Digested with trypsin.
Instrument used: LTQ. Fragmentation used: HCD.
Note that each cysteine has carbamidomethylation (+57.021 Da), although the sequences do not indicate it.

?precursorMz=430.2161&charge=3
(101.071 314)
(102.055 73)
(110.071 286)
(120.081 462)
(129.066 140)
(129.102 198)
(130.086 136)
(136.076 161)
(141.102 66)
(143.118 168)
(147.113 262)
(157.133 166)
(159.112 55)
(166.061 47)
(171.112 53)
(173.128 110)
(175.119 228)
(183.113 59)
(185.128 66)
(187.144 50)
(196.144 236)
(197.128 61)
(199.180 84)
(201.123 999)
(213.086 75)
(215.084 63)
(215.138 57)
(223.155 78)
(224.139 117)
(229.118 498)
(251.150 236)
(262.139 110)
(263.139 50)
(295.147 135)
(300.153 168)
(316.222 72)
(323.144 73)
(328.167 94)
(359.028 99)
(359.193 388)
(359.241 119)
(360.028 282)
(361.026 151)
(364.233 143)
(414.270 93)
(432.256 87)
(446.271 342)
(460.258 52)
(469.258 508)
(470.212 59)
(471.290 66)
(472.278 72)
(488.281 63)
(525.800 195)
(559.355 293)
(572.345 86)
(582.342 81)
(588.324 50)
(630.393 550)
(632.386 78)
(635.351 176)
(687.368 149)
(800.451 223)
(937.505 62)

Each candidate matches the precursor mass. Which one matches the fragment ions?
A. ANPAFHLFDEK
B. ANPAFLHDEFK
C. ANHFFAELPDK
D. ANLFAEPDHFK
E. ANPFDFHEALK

The answer is C.

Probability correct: 0.99
Ions assigned: immonium E 102.055, immonium H 110.071, immonium F 120.081, y1-H2O 129.102, y1-NH3 130.086, y1 147.113, y2 262.139, a3 295.147, b3 323.144, y6-NH3++ 328.167, y3 359.193, b4 470.212, y4 472.278